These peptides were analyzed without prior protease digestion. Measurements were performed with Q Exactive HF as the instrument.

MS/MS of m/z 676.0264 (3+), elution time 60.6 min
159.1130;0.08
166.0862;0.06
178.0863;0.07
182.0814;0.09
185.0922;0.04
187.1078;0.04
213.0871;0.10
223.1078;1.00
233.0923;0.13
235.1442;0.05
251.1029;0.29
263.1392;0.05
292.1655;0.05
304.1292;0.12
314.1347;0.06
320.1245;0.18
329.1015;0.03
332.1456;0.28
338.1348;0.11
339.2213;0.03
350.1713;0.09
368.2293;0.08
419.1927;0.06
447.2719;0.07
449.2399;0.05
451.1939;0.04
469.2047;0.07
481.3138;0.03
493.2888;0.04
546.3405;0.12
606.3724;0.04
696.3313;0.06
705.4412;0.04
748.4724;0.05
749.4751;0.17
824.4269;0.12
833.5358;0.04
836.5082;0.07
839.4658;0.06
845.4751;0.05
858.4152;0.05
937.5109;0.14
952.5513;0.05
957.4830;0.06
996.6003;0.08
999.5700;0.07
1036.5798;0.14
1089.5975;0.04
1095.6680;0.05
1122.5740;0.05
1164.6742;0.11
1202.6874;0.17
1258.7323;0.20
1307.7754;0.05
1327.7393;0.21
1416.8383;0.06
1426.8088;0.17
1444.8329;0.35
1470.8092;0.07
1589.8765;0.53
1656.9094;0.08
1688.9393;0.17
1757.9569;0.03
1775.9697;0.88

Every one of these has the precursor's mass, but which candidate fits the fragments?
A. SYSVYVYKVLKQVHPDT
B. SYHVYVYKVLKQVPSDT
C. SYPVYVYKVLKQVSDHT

Answer: A (SYSVYVYKVLKQVHPDT). A count of matched b and y ions gives 14 for A, 2 for B and 2 for C.

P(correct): 0.99
What each peak is:
| m/z | ion |
|---|---|
| 332.1456 | y3 |
| 469.2047 | y4 |
| 696.3313 | y6 |
| 824.4269 | y7 |
| 937.5109 | y8 |
| 1036.5798 | y9 |
| 1164.6742 | y10 |
| 1327.7393 | y11 |
| 1426.8088 | y12 |
| 1589.8765 | y13 |
| 1688.9393 | y14 |
| 1775.9697 | y15 |
| 251.1029 | b2 |
| 338.1348 | b3 |
| 314.1347 | y3-H2O |
| 451.1939 | y4-H2O |
| 1757.9569 | y15-H2O |
| 233.0923 | b2-H2O |
| 320.1245 | b3-H2O |
| 419.1927 | b4-H2O |
| 223.1078 | a2 |
| 159.1130 | internal-SV-CO |
| 185.0922 | internal-PD-CO |
| 187.1078 | internal-SV |
| 213.0871 | internal-PD |
| 235.1442 | internal-VY-CO |
| 263.1392 | internal-VY |
| 292.1655 | internal-YK |
| 350.1713 | internal-YSV |
| 449.2399 | internal-SVYV |
| 493.2888 | internal-KQVH |